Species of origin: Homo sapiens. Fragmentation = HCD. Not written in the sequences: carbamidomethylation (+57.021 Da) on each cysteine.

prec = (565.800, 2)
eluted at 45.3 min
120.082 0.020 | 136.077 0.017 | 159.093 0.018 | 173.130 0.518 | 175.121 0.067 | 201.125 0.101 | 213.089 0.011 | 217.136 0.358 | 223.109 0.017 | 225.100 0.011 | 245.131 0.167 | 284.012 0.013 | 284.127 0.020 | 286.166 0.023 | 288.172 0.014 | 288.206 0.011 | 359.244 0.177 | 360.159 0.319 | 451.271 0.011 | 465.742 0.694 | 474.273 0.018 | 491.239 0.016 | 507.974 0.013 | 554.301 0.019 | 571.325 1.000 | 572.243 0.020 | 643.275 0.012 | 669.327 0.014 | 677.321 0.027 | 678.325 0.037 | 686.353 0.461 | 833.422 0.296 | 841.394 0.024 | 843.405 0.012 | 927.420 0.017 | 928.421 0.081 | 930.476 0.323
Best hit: SLPFDPDAIR
Chance of being right: 0.99
Intensity explained: 93%
Bond coverage: 8 of 9
Source protein: BMP/retinoic acid-inducible neural-specific protein 2 (BRINP2, Q9C0B6)
Location: 689-698
Precursor neutral mass: 1129.585 Da
Residues the ladder does not order: S1-L2
Annotation: 120.082 imm F; 173.130 a2; 175.121 y1; 201.125 b2; 213.089 internal-DP; 217.136 internal-PF-CO; 245.131 internal-PF; 284.127 internal-PDA; 286.166 y5^2; 288.206 y2; 359.244 y3; 360.159 internal-PFD; 465.742 y8^2; 474.273 y4; 554.301 y5-NH3; 571.325 y5; 572.243 internal-PFDPD; 643.275 internal-PFDPDA; 669.327 y6-NH3; 686.353 y6; 833.422 y7; 930.476 y8